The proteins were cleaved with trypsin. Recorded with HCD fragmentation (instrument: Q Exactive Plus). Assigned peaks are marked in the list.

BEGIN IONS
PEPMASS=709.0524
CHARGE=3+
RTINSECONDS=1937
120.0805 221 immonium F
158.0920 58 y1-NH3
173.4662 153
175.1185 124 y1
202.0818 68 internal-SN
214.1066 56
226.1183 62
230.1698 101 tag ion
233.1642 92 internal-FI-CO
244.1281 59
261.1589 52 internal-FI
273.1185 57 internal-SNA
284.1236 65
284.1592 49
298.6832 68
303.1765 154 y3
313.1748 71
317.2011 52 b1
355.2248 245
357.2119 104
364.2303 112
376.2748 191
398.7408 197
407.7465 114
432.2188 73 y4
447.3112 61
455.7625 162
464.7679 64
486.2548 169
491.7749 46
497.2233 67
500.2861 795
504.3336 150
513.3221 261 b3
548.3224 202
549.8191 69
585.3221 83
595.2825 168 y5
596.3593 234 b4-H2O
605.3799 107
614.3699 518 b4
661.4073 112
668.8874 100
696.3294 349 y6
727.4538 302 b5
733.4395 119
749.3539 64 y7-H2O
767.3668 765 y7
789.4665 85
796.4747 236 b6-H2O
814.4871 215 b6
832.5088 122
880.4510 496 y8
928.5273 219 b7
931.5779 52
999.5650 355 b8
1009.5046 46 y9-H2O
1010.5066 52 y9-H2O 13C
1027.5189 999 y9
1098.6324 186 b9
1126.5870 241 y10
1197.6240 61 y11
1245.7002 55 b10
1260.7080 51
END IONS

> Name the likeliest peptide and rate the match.
[TMT6plex]-SPVTLSNAVFIATYEGAR
Match confidence: 0.99
Also possible: none close

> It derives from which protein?
Putative suppressor of profilin protein (CTHT_0036620, G0S7K3, Chaetomium thermophilum), residues 721 to 738.

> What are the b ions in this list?
b1, b3, b4, b5, b6, b7, b8, b9 and b10.

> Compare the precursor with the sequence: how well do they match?
A theoretical m/z of 709.0545 puts the error at -3.0 ppm.